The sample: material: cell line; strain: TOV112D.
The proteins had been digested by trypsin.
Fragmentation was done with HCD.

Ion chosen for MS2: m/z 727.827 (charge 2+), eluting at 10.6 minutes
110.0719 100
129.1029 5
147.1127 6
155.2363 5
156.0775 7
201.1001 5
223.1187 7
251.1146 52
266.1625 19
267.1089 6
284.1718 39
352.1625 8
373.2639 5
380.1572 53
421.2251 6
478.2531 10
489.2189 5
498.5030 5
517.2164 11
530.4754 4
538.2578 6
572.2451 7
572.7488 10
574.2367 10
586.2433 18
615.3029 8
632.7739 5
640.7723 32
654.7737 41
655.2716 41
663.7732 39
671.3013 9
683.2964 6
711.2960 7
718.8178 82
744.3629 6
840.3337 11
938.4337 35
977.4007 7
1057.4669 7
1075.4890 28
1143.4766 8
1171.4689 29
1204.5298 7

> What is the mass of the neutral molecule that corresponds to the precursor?
Multiplying (m/z − 1.00728) by 2 gives a neutral mass of 1453.639 Da.

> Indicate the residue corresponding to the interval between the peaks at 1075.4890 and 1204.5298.
Observed difference: 129.0408. Matching residue: glutamate (E). Residue mass: 129.0426.

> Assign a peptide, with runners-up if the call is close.
(+42.01)-AHEHGHEHGHHK, 0.99

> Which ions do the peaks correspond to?
ion	m/z
y1	147.1127
y2	284.1718
y3	421.2251
y4	478.2531
y5	615.3029
y6	744.3629
y8	938.4337
y9	1075.4890
y9++	538.2578
y10	1204.5298
y11++	671.3013
b2	251.1146
b3	380.1572
b4	517.2164
b5	574.2367
b6	711.2960
b7	840.3337
b8	977.4007
b10	1171.4689
b10++	586.2433
b11++	654.7737
y1-H2O	129.1029
y2-H2O	266.1625
y9-H2O	1057.4669
a2	223.1187
a3	352.1625
a4	489.2189
a6	683.2964
a10	1143.4766
precursor-H2O++	718.8178
internal-HE	267.1089
imm H	110.0719
b11++ iso1	655.2716

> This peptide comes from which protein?
NADH dehydrogenase [ubiquinone] 1 beta subcomplex subunit 3 (NDUFB3, O43676), residues 2 to 13.